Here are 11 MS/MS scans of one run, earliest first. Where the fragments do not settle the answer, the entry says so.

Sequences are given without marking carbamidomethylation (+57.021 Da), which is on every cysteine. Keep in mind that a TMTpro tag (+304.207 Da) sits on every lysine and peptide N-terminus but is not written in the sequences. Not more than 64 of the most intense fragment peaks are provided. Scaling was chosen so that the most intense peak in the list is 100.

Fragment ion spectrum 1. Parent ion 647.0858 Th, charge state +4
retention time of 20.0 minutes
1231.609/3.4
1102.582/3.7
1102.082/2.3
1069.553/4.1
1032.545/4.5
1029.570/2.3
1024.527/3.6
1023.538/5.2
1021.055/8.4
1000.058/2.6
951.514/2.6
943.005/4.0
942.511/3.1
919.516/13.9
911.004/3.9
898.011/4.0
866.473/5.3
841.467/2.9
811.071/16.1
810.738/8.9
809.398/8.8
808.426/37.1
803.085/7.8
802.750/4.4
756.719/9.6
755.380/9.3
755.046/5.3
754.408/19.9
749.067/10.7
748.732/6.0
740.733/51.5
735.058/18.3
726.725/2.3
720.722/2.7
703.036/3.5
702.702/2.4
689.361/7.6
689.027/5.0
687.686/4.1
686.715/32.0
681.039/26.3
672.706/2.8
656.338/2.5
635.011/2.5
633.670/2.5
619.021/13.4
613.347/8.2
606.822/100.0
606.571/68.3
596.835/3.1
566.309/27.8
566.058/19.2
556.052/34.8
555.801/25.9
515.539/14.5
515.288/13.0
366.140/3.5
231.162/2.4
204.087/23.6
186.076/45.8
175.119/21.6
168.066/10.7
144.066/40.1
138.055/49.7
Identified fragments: nothing assigned
Call: no reliable match

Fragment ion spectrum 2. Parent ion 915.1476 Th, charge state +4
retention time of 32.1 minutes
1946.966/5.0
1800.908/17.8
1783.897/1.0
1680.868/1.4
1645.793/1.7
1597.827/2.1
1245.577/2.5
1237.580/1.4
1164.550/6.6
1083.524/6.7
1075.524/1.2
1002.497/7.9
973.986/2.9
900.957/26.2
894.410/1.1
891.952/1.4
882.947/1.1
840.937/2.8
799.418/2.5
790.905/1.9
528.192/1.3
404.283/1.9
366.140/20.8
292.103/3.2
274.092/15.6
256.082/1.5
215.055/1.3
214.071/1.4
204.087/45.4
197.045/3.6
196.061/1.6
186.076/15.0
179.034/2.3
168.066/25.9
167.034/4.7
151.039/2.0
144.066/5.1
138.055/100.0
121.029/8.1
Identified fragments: nothing assigned
Call: unidentified

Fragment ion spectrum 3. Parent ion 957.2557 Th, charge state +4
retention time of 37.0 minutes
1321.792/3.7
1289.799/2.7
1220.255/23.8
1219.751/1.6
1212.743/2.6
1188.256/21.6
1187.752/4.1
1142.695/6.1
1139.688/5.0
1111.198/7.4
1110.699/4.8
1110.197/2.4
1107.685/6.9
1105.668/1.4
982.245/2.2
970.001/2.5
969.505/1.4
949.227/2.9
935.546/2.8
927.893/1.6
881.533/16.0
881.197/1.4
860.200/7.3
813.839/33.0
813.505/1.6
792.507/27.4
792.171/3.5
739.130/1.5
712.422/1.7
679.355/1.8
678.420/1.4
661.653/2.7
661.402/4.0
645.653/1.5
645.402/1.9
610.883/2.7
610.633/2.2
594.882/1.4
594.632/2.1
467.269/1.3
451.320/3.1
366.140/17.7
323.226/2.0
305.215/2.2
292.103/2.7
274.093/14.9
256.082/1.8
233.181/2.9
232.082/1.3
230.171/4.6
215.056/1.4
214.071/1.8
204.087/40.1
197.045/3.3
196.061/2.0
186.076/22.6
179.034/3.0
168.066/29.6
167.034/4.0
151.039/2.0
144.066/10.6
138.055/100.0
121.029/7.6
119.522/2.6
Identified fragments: nothing assigned
Call: unassigned

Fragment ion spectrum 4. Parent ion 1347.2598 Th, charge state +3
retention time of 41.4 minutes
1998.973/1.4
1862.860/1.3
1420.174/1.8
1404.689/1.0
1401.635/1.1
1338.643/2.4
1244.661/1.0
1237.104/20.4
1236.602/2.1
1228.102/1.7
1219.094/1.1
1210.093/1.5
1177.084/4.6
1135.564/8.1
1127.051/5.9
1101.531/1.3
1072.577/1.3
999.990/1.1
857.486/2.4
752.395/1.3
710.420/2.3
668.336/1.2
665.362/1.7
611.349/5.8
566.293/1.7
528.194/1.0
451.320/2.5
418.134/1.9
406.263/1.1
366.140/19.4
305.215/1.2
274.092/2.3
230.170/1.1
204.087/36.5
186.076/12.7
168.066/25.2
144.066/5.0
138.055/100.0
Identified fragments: {"y1 +K": 451.320, "y2 +C": 611.349, "y3 +V": 710.420, "y4 +F": 857.486, "y6 +SQ": 1072.577, "y8 +TA": 1244.661, "y9 +C": 1404.689, "b1 +T": 406.263, "b2 +C": 566.293, "b3 +V": 665.362, "b4 +S": 752.395, "HexNAc fragment oxonium": 138.055, "HexNAc fragment oxonium": 144.066, "HexNAc-2H2O oxonium": 168.066, "HexNAc-H2O oxonium": 186.076, "HexNAc oxonium": 204.087, "HexHexNAc oxonium": 366.140, "Hex2HexNAc oxonium": 528.194, "Y0++": 1135.564, "Y1++": 1237.104, "Y2++": 1338.643, "intact tag": 305.215}
Call: TCVSNCTASQFVCK carrying about 1769 Da of N-glycan of unsettled composition, taking the precursor as the M+1 isotope peak (90%)

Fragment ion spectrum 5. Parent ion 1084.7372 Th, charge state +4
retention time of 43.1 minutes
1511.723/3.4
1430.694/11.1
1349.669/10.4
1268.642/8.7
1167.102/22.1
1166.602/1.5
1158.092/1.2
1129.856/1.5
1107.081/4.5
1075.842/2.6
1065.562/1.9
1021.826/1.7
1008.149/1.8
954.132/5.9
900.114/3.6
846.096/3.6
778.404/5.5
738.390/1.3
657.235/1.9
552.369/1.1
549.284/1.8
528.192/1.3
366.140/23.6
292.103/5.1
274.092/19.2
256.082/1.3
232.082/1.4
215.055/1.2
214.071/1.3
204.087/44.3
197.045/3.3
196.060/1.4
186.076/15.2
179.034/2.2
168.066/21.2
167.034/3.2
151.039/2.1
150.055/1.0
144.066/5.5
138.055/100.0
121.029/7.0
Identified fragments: nothing assigned
Call: unknown

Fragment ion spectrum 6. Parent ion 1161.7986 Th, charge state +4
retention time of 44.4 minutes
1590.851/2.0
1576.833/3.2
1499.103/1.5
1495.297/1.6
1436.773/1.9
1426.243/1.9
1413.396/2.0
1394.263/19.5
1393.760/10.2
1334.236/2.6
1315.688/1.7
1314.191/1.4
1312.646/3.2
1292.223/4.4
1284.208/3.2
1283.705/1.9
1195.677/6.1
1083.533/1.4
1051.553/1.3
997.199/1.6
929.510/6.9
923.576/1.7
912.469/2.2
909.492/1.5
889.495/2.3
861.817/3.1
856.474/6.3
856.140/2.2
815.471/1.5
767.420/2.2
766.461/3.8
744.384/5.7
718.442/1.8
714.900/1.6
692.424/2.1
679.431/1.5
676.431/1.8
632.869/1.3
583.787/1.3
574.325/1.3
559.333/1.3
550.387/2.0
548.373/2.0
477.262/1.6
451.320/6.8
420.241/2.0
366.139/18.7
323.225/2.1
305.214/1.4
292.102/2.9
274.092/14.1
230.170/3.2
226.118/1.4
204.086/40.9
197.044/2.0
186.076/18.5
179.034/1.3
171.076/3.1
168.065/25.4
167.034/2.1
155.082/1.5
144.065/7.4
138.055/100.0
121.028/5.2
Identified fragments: {"y1 +K": 451.320, "y2 +V": 550.387, "y3 +E": 679.431, "y4 +S": 766.461, "b3 +GKE": 923.576, "b5++ +GH": 559.333, "b6++ +F": 632.869, "b8 +YY": 1590.851, "b10++ +NI": 909.492, "HexNAc fragment oxonium": 138.055, "HexNAc fragment oxonium": 144.065, "HexNAc-2H2O oxonium": 168.065, "HexNAc-H2O oxonium": 186.076, "HexNAc oxonium": 204.086, "HexHexNAc oxonium": 366.139, "Y0+++": 861.817, "Y1+++": 929.510, "Y2+++": 997.199, "Y0++": 1292.223, "Y1++": 1393.760, "Y2++": 1495.297, "intact tag": 305.214, "Y1++ isotope": 1394.263}
Call: GKEGHFYYNISEVK with an N-glycan of about 2061 Da, composition not settled (90%)

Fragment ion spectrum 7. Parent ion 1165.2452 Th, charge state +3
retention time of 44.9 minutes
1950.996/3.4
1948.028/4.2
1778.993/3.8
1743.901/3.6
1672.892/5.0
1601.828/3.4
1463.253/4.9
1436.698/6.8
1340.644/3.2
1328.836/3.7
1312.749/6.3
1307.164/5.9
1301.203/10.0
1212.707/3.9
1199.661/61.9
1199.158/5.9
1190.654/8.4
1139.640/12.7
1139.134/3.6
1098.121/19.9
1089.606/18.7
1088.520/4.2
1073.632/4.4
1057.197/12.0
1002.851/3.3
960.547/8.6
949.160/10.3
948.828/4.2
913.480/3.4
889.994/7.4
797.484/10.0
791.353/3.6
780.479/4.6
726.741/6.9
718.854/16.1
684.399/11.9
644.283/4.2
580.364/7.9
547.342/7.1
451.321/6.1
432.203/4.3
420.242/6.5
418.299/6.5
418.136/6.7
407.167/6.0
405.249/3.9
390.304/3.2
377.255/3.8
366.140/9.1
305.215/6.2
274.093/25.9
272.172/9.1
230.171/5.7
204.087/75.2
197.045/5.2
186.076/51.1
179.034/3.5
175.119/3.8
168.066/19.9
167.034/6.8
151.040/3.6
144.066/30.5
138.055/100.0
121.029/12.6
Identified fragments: {"y1 +K": 451.321, "y2 +E": 580.364, "y4 +SI": 780.479, "b1 +L": 418.299, "b2 +E": 547.342, "b3 +H": 684.399, "b4 +L": 797.484, "b5 +Y": 960.547, "b6 +L": 1073.632, "a1": 390.304, "HexNAc fragment oxonium": 138.055, "HexNAc fragment oxonium": 144.066, "HexNAc-2H2O oxonium": 168.066, "HexNAc-H2O oxonium": 186.076, "HexNAc oxonium": 204.087, "HexHexNAc oxonium": 366.140, "Y0++": 1098.121, "Y1++": 1199.661, "Y2++": 1301.203, "Y4++": 1463.253, "intact tag": 305.215}
Call: LEHLYLNN(+1298.48)NSIEK (90%)
Mass error: +3.9 ppm
Share of listed intensity explained: 62%
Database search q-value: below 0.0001

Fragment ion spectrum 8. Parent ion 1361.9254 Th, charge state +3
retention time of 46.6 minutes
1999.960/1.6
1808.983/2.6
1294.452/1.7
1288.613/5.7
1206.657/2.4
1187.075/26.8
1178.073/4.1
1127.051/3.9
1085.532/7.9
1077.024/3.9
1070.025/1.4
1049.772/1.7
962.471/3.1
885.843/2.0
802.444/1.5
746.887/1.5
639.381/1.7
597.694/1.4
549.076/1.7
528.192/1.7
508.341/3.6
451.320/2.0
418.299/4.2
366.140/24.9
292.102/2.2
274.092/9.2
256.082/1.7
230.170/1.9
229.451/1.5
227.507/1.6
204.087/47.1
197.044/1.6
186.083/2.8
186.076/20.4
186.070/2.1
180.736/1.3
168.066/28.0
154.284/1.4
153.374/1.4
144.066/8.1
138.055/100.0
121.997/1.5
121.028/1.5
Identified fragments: {"y1 +K": 451.320, "y2 +G": 508.341, "y3 +M": 639.381, "y4 +Y": 802.444, "y5 +C": 962.471, "b1 +I": 418.299, "HexNAc fragment oxonium": 138.055, "HexNAc fragment oxonium": 144.066, "HexNAc-2H2O oxonium": 168.066, "HexNAc-H2O oxonium": 186.076, "HexNAc oxonium": 204.087, "NeuAc-H2O oxonium": 274.092, "NeuAc oxonium": 292.102, "HexHexNAc oxonium": 366.140, "Hex2HexNAc oxonium": 528.192, "Y0++": 1085.532, "Y1++": 1187.075, "Y2++": 1288.613}
Call: ISEEN(+1913.68)ETTCYMGK (90%)
Mass error: +4.8 ppm
Share of listed intensity explained: 86%
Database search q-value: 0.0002

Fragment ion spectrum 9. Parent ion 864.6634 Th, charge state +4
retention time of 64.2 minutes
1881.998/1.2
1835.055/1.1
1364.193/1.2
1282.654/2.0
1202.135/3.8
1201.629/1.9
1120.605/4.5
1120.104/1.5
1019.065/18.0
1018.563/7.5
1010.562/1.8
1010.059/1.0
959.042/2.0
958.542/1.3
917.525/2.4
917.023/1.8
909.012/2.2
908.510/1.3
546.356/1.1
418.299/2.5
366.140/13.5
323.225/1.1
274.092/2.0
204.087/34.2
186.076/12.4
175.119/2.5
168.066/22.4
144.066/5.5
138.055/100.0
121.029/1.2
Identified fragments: {"y1 +R": 175.119, "b1 +L": 418.299, "b3 +GA": 546.356, "HexNAc fragment oxonium": 138.055, "HexNAc fragment oxonium": 144.066, "HexNAc-2H2O oxonium": 168.066, "HexNAc-H2O oxonium": 186.076, "HexNAc oxonium": 204.087, "HexHexNAc oxonium": 366.140, "Y0++": 917.023, "Y1++": 1018.563, "Y2++": 1120.104, "Y0++ isotope": 917.525, "Y1++ isotope": 1019.065}
Call: LGALN(+1622.58)SSLQLLEDR (90%)
Mass error: +2.9 ppm
Share of listed intensity explained: 88%
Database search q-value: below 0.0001

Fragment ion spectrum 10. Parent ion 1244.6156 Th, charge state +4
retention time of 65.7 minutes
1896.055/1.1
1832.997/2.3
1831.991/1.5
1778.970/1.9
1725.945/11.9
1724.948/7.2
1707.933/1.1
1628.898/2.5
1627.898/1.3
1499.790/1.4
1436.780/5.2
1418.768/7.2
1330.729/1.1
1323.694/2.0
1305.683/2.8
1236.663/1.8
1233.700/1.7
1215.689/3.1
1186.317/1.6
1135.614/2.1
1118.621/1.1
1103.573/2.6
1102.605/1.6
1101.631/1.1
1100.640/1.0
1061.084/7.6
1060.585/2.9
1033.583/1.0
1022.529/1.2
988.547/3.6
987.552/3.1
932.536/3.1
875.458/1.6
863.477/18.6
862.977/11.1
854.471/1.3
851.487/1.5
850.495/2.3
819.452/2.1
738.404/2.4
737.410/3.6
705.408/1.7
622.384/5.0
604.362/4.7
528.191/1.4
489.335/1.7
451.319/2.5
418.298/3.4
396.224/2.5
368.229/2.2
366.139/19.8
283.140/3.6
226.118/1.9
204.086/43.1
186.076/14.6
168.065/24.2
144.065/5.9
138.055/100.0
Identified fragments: nothing assigned
Call: unidentified

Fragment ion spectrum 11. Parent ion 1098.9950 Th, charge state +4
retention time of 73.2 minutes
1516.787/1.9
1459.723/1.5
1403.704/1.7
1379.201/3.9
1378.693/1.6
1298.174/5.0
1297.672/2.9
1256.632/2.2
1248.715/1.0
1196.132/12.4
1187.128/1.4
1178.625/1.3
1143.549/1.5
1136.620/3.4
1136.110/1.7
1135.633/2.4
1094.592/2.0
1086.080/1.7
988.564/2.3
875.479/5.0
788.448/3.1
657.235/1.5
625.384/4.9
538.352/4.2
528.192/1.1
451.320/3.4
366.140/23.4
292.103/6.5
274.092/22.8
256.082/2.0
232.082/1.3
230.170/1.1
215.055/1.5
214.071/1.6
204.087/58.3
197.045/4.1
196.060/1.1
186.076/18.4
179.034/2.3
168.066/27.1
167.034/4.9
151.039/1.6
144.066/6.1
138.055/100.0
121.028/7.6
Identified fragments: {"y1 +K": 451.320, "y2 +S": 538.352, "y3 +S": 625.384, "y4 +Y": 788.448, "y5 +S": 875.479, "y6 +L": 988.564, "y7 +F": 1135.633, "y8 +L": 1248.715, "HexNAc fragment oxonium": 138.055, "HexNAc fragment oxonium": 144.066, "HexNAc-2H2O oxonium": 168.066, "HexNAc-H2O oxonium": 186.076, "HexNAc oxonium": 204.087, "NeuAc-H2O oxonium": 274.092, "NeuAc oxonium": 292.103, "HexHexNAc oxonium": 366.140, "Hex2HexNAc oxonium": 528.192, "HexHexNAcNeuAc oxonium": 657.235, "Y0++": 1094.592, "Y1++": 1196.132, "Y2++": 1297.672, "Y3++": 1378.693, "Y4++": 1459.723, "Y2++ isotope": 1298.174, "Y3++ isotope": 1379.201}
Call: N(+2204.77)ETYQLFLSYSSK (90%)
Mass error: +1.7 ppm
Share of listed intensity explained: 87%
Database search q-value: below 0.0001

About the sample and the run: Sample from Homo sapiens. Glycoproteomic profiling of human aortic valve leaflets to study extracellular matrix and proteoglycan (hyalectan) remodeling in calcific aortic valve disease. Control valves from transplant donors were compared with noncalcified and calcified regions of diseased valves, multiplexed by TMTpro labelling with a pooled reference channel. Sample details: material: aortic valve leaflet; extract: guanidine HCl extract, glycopeptide enriched (HILIC-Z); multiplexed groups: control valve, noncalcified and calcified regions of diseased valve, pooled reference. Proteolysis was carried out with trypsin. Instrument and fragmentation method: Orbitrap Ascend, HCD.